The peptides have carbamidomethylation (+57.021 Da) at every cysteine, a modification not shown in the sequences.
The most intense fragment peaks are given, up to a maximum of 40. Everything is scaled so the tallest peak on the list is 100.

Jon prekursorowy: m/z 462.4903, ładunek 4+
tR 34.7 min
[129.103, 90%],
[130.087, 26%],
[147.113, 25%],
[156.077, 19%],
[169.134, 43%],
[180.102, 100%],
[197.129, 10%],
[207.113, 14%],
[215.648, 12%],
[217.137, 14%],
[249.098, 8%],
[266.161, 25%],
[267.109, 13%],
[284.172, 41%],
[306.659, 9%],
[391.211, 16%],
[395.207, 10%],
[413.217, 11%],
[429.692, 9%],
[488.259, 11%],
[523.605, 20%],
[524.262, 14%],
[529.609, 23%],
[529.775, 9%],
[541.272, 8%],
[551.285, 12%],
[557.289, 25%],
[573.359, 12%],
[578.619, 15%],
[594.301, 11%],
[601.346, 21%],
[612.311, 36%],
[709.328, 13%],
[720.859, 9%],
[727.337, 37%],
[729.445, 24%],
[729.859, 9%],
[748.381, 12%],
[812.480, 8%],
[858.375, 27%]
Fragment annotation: {"y1": 147.113, "y2": 284.172, "y3": 413.217, "y3^2": 207.113, "y4": 541.272, "y5": 612.311, "y5^2": 306.659, "y6": 727.337, "y7": 858.375, "y7^2": 429.692, "y13^3": 529.609, "y14^3": 578.619, "b6": 748.381, "y1-H2O": 129.103, "y1-NH3": 130.087, "y2-H2O": 266.161, "y3-H2O": 395.207, "y5-H2O": 594.301, "y6-H2O": 709.328, "b2-CH4SO": 197.129, "SFR internal": 391.211, "SFRP internal": 488.259}
Proposed peptides:
- LM[Oxidation]SFRPIKMDAQEHK (prob. 0.98)
Formula: C80H131N23O23S2 | Calculated mass: 1845.9230 Da | Mass error: +4.9 ppm | From protein: Beta-crystallin B1 (CRYBB1, P53674) | Location: 136-150 | Protein's organism: Homo sapiens | Precursor neutral mass: 1845.932 Da

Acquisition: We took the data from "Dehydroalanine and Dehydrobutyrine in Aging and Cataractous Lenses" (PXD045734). Sample source (organism): Homo sapiens. Experimental condition: material: lens fiber cells; extract: urea-soluble fraction; lens region: inner nucleus. Digestion of the proteins employed trypsin. Precursors were fragmented using HCD; instrument: Q Exactive.